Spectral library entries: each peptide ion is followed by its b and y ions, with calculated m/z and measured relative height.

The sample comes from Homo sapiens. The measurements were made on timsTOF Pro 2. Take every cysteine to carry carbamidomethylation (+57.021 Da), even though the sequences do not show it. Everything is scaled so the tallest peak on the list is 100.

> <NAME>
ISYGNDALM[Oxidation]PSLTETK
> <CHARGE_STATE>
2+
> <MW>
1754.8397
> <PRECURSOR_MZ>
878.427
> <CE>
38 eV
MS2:
- 248.160=79 [y2]
- 377.203=59 [y3]
- 421.208=55 [b4]
- 478.251=84 [y4]
- 535.251=100 [b5]
- 650.278=32 [b6]
- 721.315=79 [b7]
- 775.420=95 [y7]
- 834.399=84 [b8]
- 922.455=79 [y8]
- 981.435=95 [b9]
- 1035.539=43 [y9]
- 1106.576=51 [y10]
- 1221.603=86 [y11]
- 1335.646=33 [y12]
- 1392.667=57 [y13]
- 1642.763=82 [y15]
END

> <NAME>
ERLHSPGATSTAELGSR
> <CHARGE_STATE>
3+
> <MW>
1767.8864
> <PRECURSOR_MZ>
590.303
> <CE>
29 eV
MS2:
- 262.151=69 [y2]
- 286.151=22 [b2]
- 475.246=70 [b9 2+]
- 561.299=89 [y5]
- 604.805=41 [b12 2+]
- 617.307=71 [y13 2+]
- 669.326=68 [b13 2+]
- 733.384=62 [y7]
- 742.379=100 [y15 2+]
- 754.379=37 [b15 2+]
- 820.416=35 [y8]
- 820.429=25 [y16 2+]
- 1208.602=8 [b12]
END

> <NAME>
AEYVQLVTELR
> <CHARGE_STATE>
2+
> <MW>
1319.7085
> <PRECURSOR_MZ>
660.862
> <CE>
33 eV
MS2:
- 463.219=44 [b4]
- 518.293=100 [y4]
- 591.277=33 [b5]
- 617.362=70 [y5]
- 704.361=46 [b6]
- 730.446=52 [y6]
- 803.430=19 [b7]
- 858.504=82 [y7]
- 904.477=33 [b8]
- 957.573=57 [y8]
- 1120.636=17 [y9]
- 1146.604=8 [b10]
END

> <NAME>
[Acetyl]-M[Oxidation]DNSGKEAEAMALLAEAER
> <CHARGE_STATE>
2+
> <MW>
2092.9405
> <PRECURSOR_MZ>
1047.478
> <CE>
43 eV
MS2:
- 375.199=62 [y3]
- 504.241=100 [y4]
- 575.278=44 [y5]
- 688.362=70 [y6]
- 691.272=34 [b6]
- 801.446=64 [y7]
- 820.314=58 [b7]
- 872.484=60 [y8]
- 891.351=33 [b8]
- 1003.524=62 [y9]
- 1020.394=79 [b9]
- 1074.561=56 [y10]
- 1091.431=35 [b10]
- 1203.604=65 [y11]
END

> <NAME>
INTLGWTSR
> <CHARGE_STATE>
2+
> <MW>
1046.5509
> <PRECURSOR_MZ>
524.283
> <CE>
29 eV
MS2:
- 228.134=10 [b2]
- 329.182=34 [b3]
- 363.199=25 [y3]
- 549.278=7 [y4]
- 606.299=100 [y5]
- 685.367=11 [b6]
- 719.383=17 [y6]
- 820.431=43 [y7]
- 934.474=39 [y8]
END